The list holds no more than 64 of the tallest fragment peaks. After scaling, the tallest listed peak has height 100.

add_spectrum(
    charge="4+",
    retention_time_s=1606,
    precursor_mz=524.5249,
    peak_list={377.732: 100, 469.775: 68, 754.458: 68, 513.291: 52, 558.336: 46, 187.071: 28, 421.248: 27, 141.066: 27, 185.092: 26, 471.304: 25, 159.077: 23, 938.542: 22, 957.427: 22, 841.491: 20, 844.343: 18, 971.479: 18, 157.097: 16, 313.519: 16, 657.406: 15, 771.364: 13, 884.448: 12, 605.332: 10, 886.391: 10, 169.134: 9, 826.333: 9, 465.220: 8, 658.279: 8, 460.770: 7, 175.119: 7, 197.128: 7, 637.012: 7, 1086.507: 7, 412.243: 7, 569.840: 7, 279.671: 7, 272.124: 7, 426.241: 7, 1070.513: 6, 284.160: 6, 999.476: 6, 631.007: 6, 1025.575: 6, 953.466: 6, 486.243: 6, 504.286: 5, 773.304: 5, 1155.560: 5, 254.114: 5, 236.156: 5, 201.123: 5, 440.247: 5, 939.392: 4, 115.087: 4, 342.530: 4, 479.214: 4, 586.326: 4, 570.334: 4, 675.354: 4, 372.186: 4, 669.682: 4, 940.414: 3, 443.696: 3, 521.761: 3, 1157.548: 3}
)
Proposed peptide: ADGGEREELLSPSPVSPAKR
Confidence: very high, 99%
Calculated monoisotopic mass: 2094.0705 Da; Precursor error: -0.0 ppm; Intensity explained: 78%; Observed mass: 2094.070 Da; Order taken from the database: G3-E8, P17-K19
Explained peaks: 377.732 y7²⁺, 469.775 y9²⁺, 754.458 y7, 513.291 y10²⁺, 558.336 y5, 187.071 b2, 421.248 y8²⁺, 185.092 internal SP, 471.304 y4, 159.077 a2, 938.542 y9, 957.427 b9, 841.491 y8, 844.343 b8, 157.097 internal SP-CO, 313.519 y9³⁺, 657.406 y6, 169.134 internal PV-CO, 826.333 b8-H2O, 460.770 y9-H2O²⁺, 175.119 y1, 197.128 internal PV, 637.012 y18³⁺, 412.243 y8-H2O²⁺, 279.671 y5²⁺, 272.124 internal SPS, 1070.513 b10, 284.160 internal SPV, 1025.575 y10, 504.286 y10-H2O²⁺, 254.114 internal SPS-H2O, 236.156 y4²⁺, 201.123 internal LS, 342.530 y10³⁺, 479.214 b9²⁺, 675.354 y19³⁺, 1157.548 b11

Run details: Sample details: run type: standard. Acquired with HCD fragmentation. The peptides are synthetic standards.